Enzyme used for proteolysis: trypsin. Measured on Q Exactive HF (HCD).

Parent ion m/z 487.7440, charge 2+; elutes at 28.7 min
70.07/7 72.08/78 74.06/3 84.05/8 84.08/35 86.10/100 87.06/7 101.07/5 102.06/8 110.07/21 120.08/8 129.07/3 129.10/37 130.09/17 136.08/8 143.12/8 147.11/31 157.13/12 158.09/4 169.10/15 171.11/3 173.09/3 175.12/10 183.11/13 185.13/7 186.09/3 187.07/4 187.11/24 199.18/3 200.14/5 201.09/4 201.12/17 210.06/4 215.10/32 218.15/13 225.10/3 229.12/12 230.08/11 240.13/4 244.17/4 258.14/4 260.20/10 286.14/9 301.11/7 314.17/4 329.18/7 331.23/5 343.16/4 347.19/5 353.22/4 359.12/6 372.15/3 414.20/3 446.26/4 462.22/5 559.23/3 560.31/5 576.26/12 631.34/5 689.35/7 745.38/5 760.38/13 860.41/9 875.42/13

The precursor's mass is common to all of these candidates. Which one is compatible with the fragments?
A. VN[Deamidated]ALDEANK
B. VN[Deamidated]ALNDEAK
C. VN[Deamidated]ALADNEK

VN[Deamidated]ALNDEAK, choice B. b and y ion matches: 7 for A, 10 for B and 7 for C.

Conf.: confident, 99%
Annotation: 72.08 imm. V | 84.05 imm. E-H2O | 84.08 imm. K-NH3 | 86.10 imm. L/I | 87.06 imm. N | 102.06 imm. E | 129.10 y1-H2O+ | 130.09 y1-NH3+ | 147.11 y1+ | 157.13 int. AL-CO | 173.09 int. EA-CO | 185.13 int. AL | 187.07 int. N[Deamidated]A | 187.11 a2+ | 200.14 y2-H2O+ | 201.09 int. EA | 201.12 y2-NH3+ | 215.10 b2+ | 218.15 y2+ | 230.08 int. ND | 258.14 a3+ | 286.14 b3+ | 329.18 y3-H2O+ | 343.16 int. LND | 347.19 y3+ | 359.12 int. NDE | 414.20 int. N[Deamidated]ALN | 462.22 y4+ | 559.23 y5-NH3+ | 576.26 y5+ | 689.35 y6+ | 760.38 y7+ | 875.42 y8+